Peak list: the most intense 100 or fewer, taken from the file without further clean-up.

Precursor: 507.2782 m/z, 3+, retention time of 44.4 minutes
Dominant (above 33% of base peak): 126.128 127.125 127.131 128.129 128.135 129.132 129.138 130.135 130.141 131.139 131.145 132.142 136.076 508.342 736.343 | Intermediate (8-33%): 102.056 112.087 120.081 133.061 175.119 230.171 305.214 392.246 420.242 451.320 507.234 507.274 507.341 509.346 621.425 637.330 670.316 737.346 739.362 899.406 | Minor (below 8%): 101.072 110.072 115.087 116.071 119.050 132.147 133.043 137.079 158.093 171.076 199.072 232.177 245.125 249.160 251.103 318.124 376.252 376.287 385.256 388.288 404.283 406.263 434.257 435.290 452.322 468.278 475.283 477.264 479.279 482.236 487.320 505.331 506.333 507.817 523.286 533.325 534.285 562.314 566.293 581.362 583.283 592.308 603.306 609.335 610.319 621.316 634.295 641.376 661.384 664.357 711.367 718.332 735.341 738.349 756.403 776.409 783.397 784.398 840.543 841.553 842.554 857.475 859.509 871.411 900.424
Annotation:
reporter ion: 126.128
reporter ion: 127.125
reporter ion: 127.131
reporter ion: 128.129
reporter ion: 128.135
reporter ion: 129.132
reporter ion: 129.138
reporter ion: 130.135
reporter ion: 130.141
reporter ion: 131.139
reporter ion: 131.145
reporter ion: 132.142
reporter ion: 132.147
immonium Y: 136.076
immonium Y 13C: 137.079
cleaved tag: 305.214
a1: 392.246
b1: 420.242
y1: 451.320
y1 13C: 452.322
b2: 477.264
b3: 534.285
b4-H2O: 603.306
b4: 621.316
y3: 621.425
b5-H2O: 718.332
b5: 736.343
b5 13C: 737.346
b5 13C2: 738.349
a6: 871.411
b6: 899.406
Ranked matches:
1. [TMTpro]-DGGSDYLGK[TMTpro] (98%)
Mods: a TMTpro tag on the N-terminus and a TMTpro tag on K9
Calculated mass: 1518.8175 Da
Explained intensity: 69%
Cleavages seen: 7 of 8
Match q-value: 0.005
Neutral mass: 1518.813 Da
Likely interfering peptide: [TMTpro]-SMSELSTGYSR [z=3] - y1 175.119, y4 482.236, b2 523.286, y5 583.283, b3 610.319, y6 670.316, b4 739.362, y7 783.397

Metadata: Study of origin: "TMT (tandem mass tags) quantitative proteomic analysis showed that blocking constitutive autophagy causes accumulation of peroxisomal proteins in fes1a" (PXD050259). The sample derives from Arabidopsis thaliana. Recorded for this sample: material: seedlings; medium: MS solid medium. Digestion enzyme: trypsin. Acquired on Q Exactive HF with HCD.